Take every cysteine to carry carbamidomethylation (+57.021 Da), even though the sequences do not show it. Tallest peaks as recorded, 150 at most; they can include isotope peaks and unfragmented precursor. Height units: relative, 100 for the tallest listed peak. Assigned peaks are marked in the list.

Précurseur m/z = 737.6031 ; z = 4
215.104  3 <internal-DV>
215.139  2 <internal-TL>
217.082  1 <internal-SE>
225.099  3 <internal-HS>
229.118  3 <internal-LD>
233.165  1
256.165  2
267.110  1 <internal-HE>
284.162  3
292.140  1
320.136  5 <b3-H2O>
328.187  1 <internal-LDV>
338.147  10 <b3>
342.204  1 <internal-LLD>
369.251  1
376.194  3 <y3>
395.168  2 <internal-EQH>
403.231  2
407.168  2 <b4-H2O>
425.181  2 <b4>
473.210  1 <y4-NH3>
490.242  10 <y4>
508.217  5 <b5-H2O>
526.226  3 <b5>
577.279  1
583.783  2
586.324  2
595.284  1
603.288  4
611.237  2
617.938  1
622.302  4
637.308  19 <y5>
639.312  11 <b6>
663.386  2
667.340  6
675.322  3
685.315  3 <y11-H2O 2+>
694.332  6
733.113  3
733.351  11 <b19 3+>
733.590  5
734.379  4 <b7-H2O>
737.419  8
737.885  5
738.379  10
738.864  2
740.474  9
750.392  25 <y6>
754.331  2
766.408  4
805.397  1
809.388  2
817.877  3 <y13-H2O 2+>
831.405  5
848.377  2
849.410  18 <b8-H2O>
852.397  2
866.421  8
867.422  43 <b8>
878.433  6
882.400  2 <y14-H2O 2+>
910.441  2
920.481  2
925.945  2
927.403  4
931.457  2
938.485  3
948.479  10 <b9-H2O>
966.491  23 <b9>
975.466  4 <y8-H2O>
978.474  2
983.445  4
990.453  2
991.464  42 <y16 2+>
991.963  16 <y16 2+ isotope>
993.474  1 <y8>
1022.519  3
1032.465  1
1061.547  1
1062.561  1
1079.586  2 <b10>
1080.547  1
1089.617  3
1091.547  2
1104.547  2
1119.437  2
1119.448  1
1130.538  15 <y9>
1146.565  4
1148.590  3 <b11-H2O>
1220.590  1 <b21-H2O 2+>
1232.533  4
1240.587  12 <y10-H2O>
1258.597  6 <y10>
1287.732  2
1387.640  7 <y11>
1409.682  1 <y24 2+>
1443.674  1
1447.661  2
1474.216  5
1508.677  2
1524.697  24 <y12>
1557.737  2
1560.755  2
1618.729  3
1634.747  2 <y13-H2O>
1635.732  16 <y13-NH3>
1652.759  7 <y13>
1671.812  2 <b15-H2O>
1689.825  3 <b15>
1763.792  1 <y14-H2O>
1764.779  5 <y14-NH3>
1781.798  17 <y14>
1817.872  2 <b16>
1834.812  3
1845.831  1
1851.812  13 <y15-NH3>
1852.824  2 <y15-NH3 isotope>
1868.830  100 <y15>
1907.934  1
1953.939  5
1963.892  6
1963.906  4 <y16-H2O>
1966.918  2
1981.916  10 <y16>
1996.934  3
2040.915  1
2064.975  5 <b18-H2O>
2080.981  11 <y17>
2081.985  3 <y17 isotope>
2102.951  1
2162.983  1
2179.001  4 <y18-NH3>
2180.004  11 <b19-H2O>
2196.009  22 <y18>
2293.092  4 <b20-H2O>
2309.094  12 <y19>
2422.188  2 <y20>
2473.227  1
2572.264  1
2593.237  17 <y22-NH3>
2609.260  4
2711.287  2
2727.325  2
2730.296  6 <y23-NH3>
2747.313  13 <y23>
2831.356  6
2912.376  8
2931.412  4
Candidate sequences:
1) EAHSTLLDVLSEQHEQHQDLFNSNR | 99%
Modified residues: none; Molecular formula: C124H191N39O45; Mass error: -0.8 ppm; Intensity explained: 73%; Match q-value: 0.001; Residues whose order the peaks leave open: Q18-D19, S23-R25

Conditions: The sample material stems from Enterobacter cloacae. Conditions of this sample: strain: ATCC 23355; material: cell lysate; extract: streptavidin enrichment of click-labelled proteins. The peptides result from digestion with trypsin. The data come from Q Exactive Plus. Fragments with a clear isotope pattern were recalculated as singly charged ions.